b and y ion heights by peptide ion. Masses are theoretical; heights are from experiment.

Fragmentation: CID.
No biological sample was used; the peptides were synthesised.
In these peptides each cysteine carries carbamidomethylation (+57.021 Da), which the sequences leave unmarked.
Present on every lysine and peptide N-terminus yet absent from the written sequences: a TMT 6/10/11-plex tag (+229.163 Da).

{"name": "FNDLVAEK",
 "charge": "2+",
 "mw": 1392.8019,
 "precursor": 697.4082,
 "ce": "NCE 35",
 "mz_array": [1018.541,1017.578,903.535,889.498,818.461,788.508,719.393,675.424,606.308,576.355,509.293,505.318,491.282,394.758,377.239,376.276],
 "intensity_array": [22,12,7,10,21,73,18,22,100,35,3,13,7,1,14,25],
 "ion": ["b7","y7","y6","b6","b5","y5","b4","y4","b3","y3","y7 2+","y2","b2","y5 2+","b1","y1"]}

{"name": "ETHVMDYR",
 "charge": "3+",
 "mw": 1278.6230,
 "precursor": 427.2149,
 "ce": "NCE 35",
 "mz_array": [696.388,683.318,597.319,584.250,553.263,471.731,461.216,460.260,453.209,414.218,410.692,359.213,348.698,342.163,338.182,299.163,175.119],
 "intensity_array": [1,13,27,29,2,100,11,7,8,5,2,10,30,4,95,42,2],
 "ion": ["b4","y5","b3","y4","b7 2+","b6 2+","y7 2+","b2","y3","b5 2+","y6 2+","b1","b4 2+","y5 2+","y2","b3 2+","y1"]}

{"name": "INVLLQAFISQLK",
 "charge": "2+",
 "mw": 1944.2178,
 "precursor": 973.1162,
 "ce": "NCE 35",
 "mz_array": [1602.978,1569.957,1488.935,1456.873,1389.867,1328.814,1276.783,1241.782,1163.699,1128.698,1035.640,981.629,964.603,910.592,817.534,801.993,782.534,744.971,704.450,695.437,669.450,617.418,582.353,556.366,489.360,457.297,376.276,343.254],
 "intensity_array": [27,16,10,8,47,12,73,46,73,53,83,49,49,90,49,3,82,5,90,4,100,22,2,69,33,48,44,19],
 "ion": ["y12","b12","y11","b11","y10","b10","y9","b9","y8","b8","y7","b7","y6","b6","y5","y12 2+","b5","y11 2+","y4","y10 2+","b4","y3","y8 2+","b3","y2","b2","y1","b1"]}

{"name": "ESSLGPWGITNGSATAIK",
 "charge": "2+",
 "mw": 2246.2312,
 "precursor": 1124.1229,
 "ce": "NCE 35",
 "mz_array": [1889.033,1871.970,1802.001,1758.886,1714.969,1687.849,1601.885,1586.801,1544.863,1515.764,1447.811,1428.732,1371.711,1261.731,1257.668,1204.710,1156.620,1091.626,1043.536,990.578,986.514,945.020,876.535,857.988,819.514,801.446,800.435,772.935,732.482,703.382,661.445,646.361,560.397,533.277,489.360,446.245,376.276,359.213],
 "intensity_array": [9,29,8,17,14,8,48,12,49,12,6,7,24,52,20,17,61,100,58,35,40,2,42,10,12,5,5,5,20,61,24,47,21,34,27,16,41,17],
 "ion": ["y17","b17","y16","b16","y15","b15","y14","b14","y13","b13","y12","b12","b11","y11","b10","y10","b9","y9","b8","y8","b7","y17 2+","y7","y15 2+","y6","y14 2+","b6","y13 2+","y5","b5","y4","b4","y3","b3","y2","b2","y1","b1"]}

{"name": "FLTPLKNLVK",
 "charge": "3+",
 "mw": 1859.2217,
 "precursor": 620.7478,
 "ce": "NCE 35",
 "mz_array": [1269.866,1172.813,1059.729,801.507,742.984,702.471,693.450,685.960,636.908,635.437,591.370,588.428,586.910,579.886,530.368,490.323,475.344,377.239,376.276],
 "intensity_array": [4,1,2,7,87,28,49,59,39,100,45,26,8,42,16,34,33,41,41],
 "ion": ["y7","y6","y5","b5","b9 2+","y4","b8 2+","y8 2+","b7 2+","y7 2+","b3","y3","y6 2+","b6 2+","y5 2+","b2","y2","b1","y1"]}

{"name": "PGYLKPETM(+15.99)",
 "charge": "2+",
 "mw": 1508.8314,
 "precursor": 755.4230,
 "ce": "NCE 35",
 "mz_array": [1344.793,1243.745,1183.623,1126.602,1017.650,963.538,850.454,672.900,660.392,622.376,592.315,563.804,557.855,547.308,509.328,493.196,482.273,384.244,327.223,267.101],
 "intensity_array": [2,2,3,2,43,9,13,93,28,100,3,2,4,20,72,20,1,5,1,3],
 "ion": ["b8","b7","y8","y7","b5","y6","y5","b8 2+","b4","b7 2+","y8 2+","y7 2+","b6 2+","b3","b5 2+","y4","y6 2+","b2","b1","y2"]}

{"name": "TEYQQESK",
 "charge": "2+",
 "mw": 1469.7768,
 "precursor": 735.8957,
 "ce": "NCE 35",
 "mz_array": [1140.573,1095.516,1011.531,1008.484,879.441,848.468,751.382,720.409,623.324,592.350,506.269,463.308,460.260,376.276,331.218],
 "intensity_array": [31,22,80,89,38,36,33,60,49,31,2,100,82,22,20],
 "ion": ["y7","b7","y6","b6","b5","y5","b4","y4","b3","y3","y6 2+","y2","b2","y1","b1"]}

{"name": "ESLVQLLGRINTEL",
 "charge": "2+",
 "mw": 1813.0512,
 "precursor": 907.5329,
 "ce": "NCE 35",
 "mz_array": [1455.853,1452.874,1368.821,1338.831,1255.737,1225.747,1156.668,1069.646,1028.610,1012.624,915.526,841.986,802.442,786.456,777.464,745.420,728.430,726.940,684.914,669.919,658.397,628.372,613.377,578.838,559.329,514.809,458.267,446.245,401.725,359.213],
 "intensity_array": [14,2,5,1,10,4,9,6,9,15,8,100,23,38,31,7,12,15,6,7,19,7,21,2,14,9,5,6,2,6],
 "ion": ["y13","b11","y12","b10","y11","b9","y10","b8","y9","b7","y8","b13 2+","y7","b5","b12 2+","y6","y13 2+","b11 2+","y12 2+","b10 2+","b4","y11 2+","b9 2+","y10 2+","b3","y9 2+","y8 2+","b2","y7 2+","b1"]}

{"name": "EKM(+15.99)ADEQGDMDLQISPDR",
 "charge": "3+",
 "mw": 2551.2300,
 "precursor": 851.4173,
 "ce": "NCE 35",
 "mz_array": [1503.674,1246.573,1189.552,1083.527,1074.525,1040.011,983.469,943.484,919.439,863.506,862.897,828.457,739.864,715.373,653.839,587.315,525.289,474.231],
 "intensity_array": [25,12,50,12,63,38,50,12,12,25,38,100,75,12,25,12,63,75],
 "ion": ["y13","y11","y10","b15 2+","y9","b14 2+","b13 2+","y8","b12 2+","b3","b11 2+","y7","b9 2+","y6","b7 2+","y5","b5 2+","y4"]}

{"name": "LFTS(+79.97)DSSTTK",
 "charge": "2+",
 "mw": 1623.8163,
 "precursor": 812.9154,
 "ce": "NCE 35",
 "mz_array": [1282.577,1249.555,1135.508,1047.460,1034.460,960.428,873.396,867.462,758.369,752.435,665.403,641.792,591.370,578.371,568.258,517.734,490.323,477.323,434.235,376.276,343.254],
 "intensity_array": [9,8,4,2,5,5,35,32,14,100,15,9,13,12,2,2,18,10,2,34,27],
 "ion": ["y9","b9","y8","b7","y7","b6","b5","y6","b4","y5","y4","y9 2+","b3","y3","y8 2+","y7 2+","b2","y2","y6 2+","y1","b1"]}

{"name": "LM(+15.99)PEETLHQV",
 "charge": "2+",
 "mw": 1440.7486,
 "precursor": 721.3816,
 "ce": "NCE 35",
 "mz_array": [1196.618,1099.509,1059.559,952.473,946.475,845.428,662.842,598.813,597.336,587.342,550.258,496.288,490.290,476.740,383.204,343.254,246.145],
 "intensity_array": [11,2,32,4,4,6,100,50,3,2,2,2,5,17,12,3,2],
 "ion": ["b8","y9","b7","y8","b6","b5","b9 2+","b8 2+","y5","b3","y9 2+","y4","b2","y8 2+","y3","b1","y2"]}

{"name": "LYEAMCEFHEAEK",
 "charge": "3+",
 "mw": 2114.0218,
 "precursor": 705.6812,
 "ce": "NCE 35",
 "mz_array": [1278.599,1273.579,1126.511,1118.568,997.468,989.525,886.895,870.384,842.457,837.438,805.863,770.344,740.842,639.803,635.360,576.355,559.788,506.318,505.318,495.266,421.732,376.276,343.254],
 "intensity_array": [2,42,42,2,8,6,13,27,29,22,38,47,6,8,24,100,3,11,33,17,28,36,5],
 "ion": ["y8","b8","b7","y7","b6","y6","y12 2+","b12 2+","y5","b5","b11 2+","b10 2+","y10 2+","y8 2+","b3","y3","y7 2+","b2","y2","y6 2+","y5 2+","y1","b1"]}

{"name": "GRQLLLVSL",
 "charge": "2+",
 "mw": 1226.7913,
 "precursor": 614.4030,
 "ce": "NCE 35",
 "mz_array": [1096.704,1009.672,941.614,910.604,797.519,684.435,657.455,571.351,548.856,544.370,505.340,471.311,455.805,443.293,399.263,342.721,318.202,287.192,219.134],
 "intensity_array": [2,17,2,25,14,4,2,12,100,2,92,6,80,2,22,4,2,3,7],
 "ion": ["b8","b7","y8","b6","b5","b4","y6","b3","b8 2+","y5","b7 2+","y8 2+","b6 2+","b2","b5 2+","b4 2+","y3","b1","y2"]}